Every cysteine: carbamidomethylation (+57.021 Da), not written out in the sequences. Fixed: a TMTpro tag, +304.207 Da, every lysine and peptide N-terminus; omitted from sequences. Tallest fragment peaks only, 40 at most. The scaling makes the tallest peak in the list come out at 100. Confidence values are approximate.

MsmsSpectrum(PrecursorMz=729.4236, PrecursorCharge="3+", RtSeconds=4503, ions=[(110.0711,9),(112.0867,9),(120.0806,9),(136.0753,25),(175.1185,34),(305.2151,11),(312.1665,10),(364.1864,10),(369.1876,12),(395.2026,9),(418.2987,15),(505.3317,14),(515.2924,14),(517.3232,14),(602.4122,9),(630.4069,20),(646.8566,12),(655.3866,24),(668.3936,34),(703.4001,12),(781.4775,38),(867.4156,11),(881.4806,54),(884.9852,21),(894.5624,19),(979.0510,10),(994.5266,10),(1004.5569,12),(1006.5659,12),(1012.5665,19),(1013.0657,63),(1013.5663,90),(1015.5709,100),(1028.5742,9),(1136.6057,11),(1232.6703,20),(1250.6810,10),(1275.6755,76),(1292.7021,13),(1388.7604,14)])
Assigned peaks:
- 1275.6755: y13-NH3
- 881.4806: y9
- 781.4775: b4
- 175.1185: y1
- 668.3936: b3
- 136.0753: imm(Y)
- 655.3866: y7
- 884.9852: y17^2+
- 894.5624: b5
- 418.2987: b1
- 1388.7604: y14-NH3
- 505.3317: b2
- 1292.7021: y13
- 646.8566: y13^2+
- 703.4001: y14^2+
- 1006.5659: b17^2+
- 369.1876: y4-NH3
- 305.2151: tag ion
- 364.1864: internal SYL
- 312.1665: y3-NH3
- 112.0867: imm(R-NH3)
Possible sequences:
#1 LSYLLPSARPELGVGPGR, 0.90
Chemical formula: C93[13C]7H165N25[15N]2O27
Monoisotopic mass: 2185.2544 Da
Error: -2.5 ppm
Explained intensity: 51%
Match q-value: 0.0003
From protein: Dual E2 ubiquitin-conjugating enzyme/E3 ubiquitin-protein ligase BIRC6 (BIRC6, Q9NR09)
Neutral mass: 2185.249 Da
Order not shown by the fragments: P6-R9, P10-E11, L12-G17

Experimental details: The sample analysed here came from Homo sapiens. Sample conditions: material: cells. Peptides were produced with trypsin as the protease. Dissociation method: HCD.